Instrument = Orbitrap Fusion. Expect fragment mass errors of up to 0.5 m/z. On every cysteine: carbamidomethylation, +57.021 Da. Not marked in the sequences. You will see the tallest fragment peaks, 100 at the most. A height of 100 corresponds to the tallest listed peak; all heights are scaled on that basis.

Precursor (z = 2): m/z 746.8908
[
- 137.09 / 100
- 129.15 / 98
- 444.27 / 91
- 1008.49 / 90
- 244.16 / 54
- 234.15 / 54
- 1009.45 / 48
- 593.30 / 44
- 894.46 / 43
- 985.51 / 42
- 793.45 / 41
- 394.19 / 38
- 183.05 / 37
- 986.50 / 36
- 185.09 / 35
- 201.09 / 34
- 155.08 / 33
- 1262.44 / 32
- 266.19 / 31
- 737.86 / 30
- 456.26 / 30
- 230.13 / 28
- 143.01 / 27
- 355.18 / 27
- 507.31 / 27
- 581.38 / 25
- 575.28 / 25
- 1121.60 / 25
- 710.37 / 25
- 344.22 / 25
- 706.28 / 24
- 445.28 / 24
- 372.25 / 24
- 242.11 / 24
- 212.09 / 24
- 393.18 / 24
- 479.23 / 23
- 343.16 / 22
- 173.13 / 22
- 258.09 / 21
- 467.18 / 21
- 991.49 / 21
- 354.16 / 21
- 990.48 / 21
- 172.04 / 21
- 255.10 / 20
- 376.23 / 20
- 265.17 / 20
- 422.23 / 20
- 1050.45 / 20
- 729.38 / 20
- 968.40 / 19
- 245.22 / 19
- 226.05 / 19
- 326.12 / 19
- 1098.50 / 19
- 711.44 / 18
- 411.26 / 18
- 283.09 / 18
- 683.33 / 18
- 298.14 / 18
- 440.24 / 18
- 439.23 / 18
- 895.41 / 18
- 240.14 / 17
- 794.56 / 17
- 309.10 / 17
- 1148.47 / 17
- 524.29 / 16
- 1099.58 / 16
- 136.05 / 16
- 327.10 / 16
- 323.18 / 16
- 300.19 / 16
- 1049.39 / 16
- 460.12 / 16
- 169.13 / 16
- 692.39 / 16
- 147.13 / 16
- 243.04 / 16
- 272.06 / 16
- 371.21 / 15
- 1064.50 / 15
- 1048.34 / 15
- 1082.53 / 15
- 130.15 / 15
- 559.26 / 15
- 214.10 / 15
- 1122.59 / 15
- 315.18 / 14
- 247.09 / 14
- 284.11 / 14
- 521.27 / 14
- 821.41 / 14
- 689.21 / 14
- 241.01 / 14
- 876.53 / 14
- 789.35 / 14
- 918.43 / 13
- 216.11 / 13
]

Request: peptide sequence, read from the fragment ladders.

The neutral mass of the precursor (m/z 746.8908, 2+) is 1491.767 Da.

y ions in order from the C-terminus, measured from water plus a proton (19.018):
y 185.09: +166.07 = a gap that this step does not resolve
y 242.11: +57.02 = G
y 355.18: +113.07 = L/I
y 456.26: +101.08 = T
y 593.30: +137.04 = H
y 706.28: +112.98 = L/I
y 793.45: +87.17 = S
y 894.46: +101.01 = T
y 1008.49: +114.03 = N
y 1121.60: +113.11 = L/I
Taking the last y ion from MH+ leaves 371.17 = a gap that this step does not resolve

Take a proton (1.007) as the start and read the b series from the N-terminus:
b2 201.09: +200.08 = a mass that would fit A + E, or L/I + S, or T + V
b3 258.09: +57.00 = G
b4 372.25: +114.16 = N

Together the steps give [gap 200.08]GNLNTSLHTLG[gap 166.07], with each open stretch written as its mass. Each L may be isoleucine.

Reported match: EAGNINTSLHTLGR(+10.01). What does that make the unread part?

The gap of 200.08 is EA, calculated 200.080.
The gap of 166.07 is R(+10.01), calculated 166.109.
The peptide's calculated mass is 1491.767 Da.

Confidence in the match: confident
Ion assignments: [(185.09, "y1"), (242.11, "y2"), (355.18, "y3"), (456.26, "y4"), (593.30, "y5"), (706.28, "y6"), (793.45, "y7"), (894.46, "y8"), (1008.49, "y9"), (1121.60, "y10"), (201.09, "b2"), (258.09, "b3"), (372.25, "b4"), (575.28, "y5-H2O"), (990.48, "y9-H2O"), (991.49, "y9-NH3"), (183.05, "b2-H2O"), (240.14, "b3-H2O"), (354.16, "b4-H2O"), (467.18, "b5-H2O"), (173.13, "a2"), (230.13, "a3"), (344.22, "a4"), (737.86, "prec-H2O^2"), (794.56, "y7 M+1"), (895.41, "y8 M+1"), (1009.45, "y9 M+1"), (1122.59, "y10 M+1")]